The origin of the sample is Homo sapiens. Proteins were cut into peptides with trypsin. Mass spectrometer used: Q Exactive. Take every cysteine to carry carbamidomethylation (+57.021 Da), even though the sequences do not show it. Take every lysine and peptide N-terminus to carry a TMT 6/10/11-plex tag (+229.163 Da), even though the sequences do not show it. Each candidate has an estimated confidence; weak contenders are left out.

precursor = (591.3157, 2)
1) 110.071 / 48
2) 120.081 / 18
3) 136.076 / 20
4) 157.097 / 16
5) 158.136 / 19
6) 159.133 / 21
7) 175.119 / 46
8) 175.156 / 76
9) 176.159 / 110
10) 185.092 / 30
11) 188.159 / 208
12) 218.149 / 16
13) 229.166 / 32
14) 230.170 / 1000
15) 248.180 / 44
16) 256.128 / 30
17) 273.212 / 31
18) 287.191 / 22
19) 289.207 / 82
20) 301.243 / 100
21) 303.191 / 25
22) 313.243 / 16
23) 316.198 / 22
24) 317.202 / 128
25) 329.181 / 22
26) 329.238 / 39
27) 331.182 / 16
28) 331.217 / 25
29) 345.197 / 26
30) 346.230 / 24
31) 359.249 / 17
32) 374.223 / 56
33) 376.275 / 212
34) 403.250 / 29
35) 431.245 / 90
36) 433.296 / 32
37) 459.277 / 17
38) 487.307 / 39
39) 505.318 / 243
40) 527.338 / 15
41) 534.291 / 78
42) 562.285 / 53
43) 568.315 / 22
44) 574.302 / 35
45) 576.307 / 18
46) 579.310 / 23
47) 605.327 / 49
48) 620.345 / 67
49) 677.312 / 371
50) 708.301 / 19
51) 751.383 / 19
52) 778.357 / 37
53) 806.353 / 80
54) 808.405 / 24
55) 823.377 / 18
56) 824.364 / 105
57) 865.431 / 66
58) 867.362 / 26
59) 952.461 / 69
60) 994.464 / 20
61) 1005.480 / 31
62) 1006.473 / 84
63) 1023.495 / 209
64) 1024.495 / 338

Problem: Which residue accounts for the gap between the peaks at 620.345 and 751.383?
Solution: Gap: 131.038 | Match: methionine (M) | Residue mass: 131.040

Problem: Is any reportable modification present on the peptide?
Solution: No modification to report.

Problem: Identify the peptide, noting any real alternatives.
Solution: SGGMDEK (confidence 99%)

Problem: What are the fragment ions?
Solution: 230.170: whole tag, 289.207: a1, 317.202: b1, 346.230: a2, 359.249: y1-NH3, 374.223: b2, 376.275: y1, 403.250: a3, 431.245: b3, 487.307: y2-H2O, 505.318: y2, 534.291: a4, 562.285: b4, 620.345: y3, 677.312: b5, 751.383: y4, 778.357: a6, 806.353: b6, 808.405: y5, 865.431: y6

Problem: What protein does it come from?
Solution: Leukocyte surface antigen CD47 (CD47, Q08722), residues 169 to 175.

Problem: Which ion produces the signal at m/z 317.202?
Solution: m/z 317.202 represents b1, namely the first residue (S), charge 1+.

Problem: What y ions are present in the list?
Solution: y1, y2, y3, y4, y5 and y6.

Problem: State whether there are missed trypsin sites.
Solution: Zero missed sites.